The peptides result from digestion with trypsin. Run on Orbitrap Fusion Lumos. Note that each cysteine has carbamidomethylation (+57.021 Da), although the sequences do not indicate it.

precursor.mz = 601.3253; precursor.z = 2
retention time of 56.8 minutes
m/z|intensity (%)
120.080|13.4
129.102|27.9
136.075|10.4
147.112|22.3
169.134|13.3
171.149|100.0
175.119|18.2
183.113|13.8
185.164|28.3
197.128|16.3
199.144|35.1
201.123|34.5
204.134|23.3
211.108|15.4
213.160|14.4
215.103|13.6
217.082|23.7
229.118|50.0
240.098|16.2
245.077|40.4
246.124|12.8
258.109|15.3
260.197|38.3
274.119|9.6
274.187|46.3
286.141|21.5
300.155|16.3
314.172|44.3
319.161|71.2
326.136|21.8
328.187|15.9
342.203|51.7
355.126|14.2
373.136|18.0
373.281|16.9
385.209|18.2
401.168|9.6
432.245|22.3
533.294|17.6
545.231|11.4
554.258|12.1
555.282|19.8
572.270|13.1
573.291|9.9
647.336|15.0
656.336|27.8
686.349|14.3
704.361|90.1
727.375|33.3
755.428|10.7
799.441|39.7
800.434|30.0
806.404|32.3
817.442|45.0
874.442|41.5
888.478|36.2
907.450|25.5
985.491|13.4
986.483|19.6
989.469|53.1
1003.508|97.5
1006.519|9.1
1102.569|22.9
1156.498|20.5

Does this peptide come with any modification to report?
No, nothing to report.

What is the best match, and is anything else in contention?
VVDALGNTIDGK
Chance of being right: 0.99

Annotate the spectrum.
171.149: a2, 1003.508: y10, 704.361: y7, 319.161: y3, 229.118: ID internal, 817.442: y8, 314.172: b3, 888.478: y9, 199.144: b2, 201.123: ID-CO internal, 129.102: y1-H2O, 204.134: y2, 1102.569: y11, 432.245: y4, 147.112: y1, 286.141: VDA internal, 986.483: y10-NH3, 385.209: b4, 533.294: y5, 300.155: DAL internal, 647.336: y6, 686.349: y7-H2O, 215.103: VD internal, 985.491: y10-H2O